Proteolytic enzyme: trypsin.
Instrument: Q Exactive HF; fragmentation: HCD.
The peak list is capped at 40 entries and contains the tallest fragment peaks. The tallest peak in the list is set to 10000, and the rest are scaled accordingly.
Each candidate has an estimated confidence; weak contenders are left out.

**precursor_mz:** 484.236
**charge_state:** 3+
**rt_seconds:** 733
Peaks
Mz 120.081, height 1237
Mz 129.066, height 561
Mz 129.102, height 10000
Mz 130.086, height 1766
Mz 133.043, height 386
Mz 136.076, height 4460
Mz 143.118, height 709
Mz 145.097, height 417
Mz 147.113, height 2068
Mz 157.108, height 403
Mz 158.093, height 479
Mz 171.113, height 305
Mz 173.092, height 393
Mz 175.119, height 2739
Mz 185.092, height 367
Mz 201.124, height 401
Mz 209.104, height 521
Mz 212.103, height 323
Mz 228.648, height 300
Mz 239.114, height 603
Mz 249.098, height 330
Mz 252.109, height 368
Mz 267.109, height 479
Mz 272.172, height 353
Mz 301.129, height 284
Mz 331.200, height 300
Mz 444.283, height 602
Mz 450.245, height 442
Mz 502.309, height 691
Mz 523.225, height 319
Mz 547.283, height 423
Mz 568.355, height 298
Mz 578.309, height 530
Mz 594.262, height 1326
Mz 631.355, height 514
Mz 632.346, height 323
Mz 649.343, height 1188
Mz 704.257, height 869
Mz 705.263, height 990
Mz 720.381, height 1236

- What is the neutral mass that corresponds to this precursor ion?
  1449.686 Da, from (m/z − 1.00728) × 3.

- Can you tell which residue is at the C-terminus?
  Arginine, R.

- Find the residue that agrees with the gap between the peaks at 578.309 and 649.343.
  Gap 71.034: alanine (A), residue mass 71.037.

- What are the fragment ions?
  175.119: y1 +R
450.245: y4 +GFA
578.309: y5 +Q
649.343: y6 +A
720.381: y7 +A
267.109: b2 +HE
523.225: b5 +QGA
594.262: b6 +A
157.108: y1-H2O
158.093: y1-NH3
249.098: b2-H2O
239.114: a2
120.081: Imm-F

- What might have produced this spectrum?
    HEQGAAHAAQGFAR	99%

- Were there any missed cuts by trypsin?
  Zero.

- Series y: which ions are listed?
  y1, y4, y5, y6 and y7.

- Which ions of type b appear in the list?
  b2, b5 and b6.

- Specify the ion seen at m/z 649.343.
  For m/z 649.343, the assignment is y6: the last 6 residues (AQGFAR), charge 1+.